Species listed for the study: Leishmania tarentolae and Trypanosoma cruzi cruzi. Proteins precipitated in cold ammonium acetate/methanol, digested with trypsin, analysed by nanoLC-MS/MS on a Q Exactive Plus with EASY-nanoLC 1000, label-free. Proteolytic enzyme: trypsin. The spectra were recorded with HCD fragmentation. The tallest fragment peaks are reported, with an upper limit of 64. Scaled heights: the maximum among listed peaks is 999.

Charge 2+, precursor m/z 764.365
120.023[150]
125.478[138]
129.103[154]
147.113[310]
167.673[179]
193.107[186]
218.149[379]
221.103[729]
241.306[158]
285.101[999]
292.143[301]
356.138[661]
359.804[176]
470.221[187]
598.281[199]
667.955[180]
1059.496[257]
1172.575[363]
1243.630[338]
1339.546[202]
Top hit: M(+15.99)HALQEQQDAAAAK - very likely, 90%
Modified residues: oxidation on M1 | Calculated monoisotopic mass: 1526.7147 Da | Matched intensity: 72% | Bonds covered: 5 of 13 | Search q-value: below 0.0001 | Protein: Uncharacterized protein (LtaPh_3535400, A0A640KU25) | Precursor neutral mass: 1526.715 Da | Order not shown by the fragments: M1-H2, Q5-A12
Labelled peaks: 129.103 y1-H2O | 147.113 y1 | 218.149 y2 | 221.103 b2-CH4SO | 285.101 b2 | 292.143 b3-CH4SO | 356.138 b3 | 1059.496 y10 | 1172.575 y11 | 1243.630 y12